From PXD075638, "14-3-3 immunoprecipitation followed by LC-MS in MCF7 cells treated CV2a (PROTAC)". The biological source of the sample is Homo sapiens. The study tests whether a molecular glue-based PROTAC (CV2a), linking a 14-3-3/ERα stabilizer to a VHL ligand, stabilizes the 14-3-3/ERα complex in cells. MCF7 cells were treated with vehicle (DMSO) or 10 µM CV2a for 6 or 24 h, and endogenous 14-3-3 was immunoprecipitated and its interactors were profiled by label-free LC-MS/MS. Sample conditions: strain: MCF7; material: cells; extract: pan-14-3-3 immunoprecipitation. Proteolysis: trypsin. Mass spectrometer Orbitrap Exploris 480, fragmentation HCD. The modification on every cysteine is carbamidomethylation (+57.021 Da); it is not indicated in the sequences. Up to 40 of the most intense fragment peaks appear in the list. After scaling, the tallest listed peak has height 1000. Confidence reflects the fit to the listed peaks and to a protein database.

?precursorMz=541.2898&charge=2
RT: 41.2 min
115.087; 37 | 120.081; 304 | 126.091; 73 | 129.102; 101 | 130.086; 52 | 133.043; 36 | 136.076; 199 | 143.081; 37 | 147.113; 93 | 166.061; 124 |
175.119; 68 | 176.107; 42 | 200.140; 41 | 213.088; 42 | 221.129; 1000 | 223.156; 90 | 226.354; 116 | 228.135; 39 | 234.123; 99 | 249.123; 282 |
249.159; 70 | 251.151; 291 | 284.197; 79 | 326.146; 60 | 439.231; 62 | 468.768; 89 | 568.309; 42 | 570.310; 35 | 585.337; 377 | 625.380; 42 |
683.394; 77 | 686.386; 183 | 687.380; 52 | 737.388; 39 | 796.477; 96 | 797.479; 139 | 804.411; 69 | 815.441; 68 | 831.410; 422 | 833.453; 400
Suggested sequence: TFFTPNNIK
Confidence: high, 99%
Not ruled out: nothing close
Calculated monoisotopic mass: 1080.5604 Da; Mass error: +4.3 ppm; Matched intensity: 56%; Bonds covered: 4 of 8; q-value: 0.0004; Source protein: Probable ATP-dependent RNA helicase DDX5 (DDX5, P17844); Protein positions: 443-451; Species: Homo sapiens; Cleavage: one end was not made by the enzyme; Stretches of unproven order: T1-F2, P5-I8
Fragment annotation: 120.081 imm F, 129.102 y1-18, 130.086 y1-17, 147.113 y1, 200.140 internal-NI-28, 221.129 a2, 228.135 internal-NI, 249.123 b2, 326.146 internal-PNN, 439.231 internal-PNNI, 568.309 y5-17, 585.337 y5, 686.386 y6, 815.441 y7-18, 833.453 y7